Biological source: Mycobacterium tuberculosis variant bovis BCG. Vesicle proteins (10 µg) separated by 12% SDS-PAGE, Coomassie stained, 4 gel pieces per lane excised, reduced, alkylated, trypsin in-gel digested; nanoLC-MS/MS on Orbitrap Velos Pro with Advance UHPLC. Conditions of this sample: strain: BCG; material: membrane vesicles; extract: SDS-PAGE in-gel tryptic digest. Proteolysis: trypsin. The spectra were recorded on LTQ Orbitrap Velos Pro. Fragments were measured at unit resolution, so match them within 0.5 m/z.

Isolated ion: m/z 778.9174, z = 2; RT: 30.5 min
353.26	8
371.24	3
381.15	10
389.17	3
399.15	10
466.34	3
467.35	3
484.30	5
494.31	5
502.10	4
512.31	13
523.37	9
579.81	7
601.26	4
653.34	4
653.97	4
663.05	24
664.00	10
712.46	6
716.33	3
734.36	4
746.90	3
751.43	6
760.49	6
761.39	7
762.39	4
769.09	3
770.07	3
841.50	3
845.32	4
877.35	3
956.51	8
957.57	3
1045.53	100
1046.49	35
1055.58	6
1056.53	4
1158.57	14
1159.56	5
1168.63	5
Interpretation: ELGVIPADC(pam)QLTAR
Est. probability: 0.35
Peak assignments:
877.35 → y7
1045.53 → y9
523.37 → y9++
1158.57 → y10
579.81 → y10++
399.15 → b4
512.31 → b5
381.15 → b4-H2O
494.31 → b5-H2O
371.24 → a4
484.30 → a5
1046.49 → y9 isotope
1159.56 → y10 isotope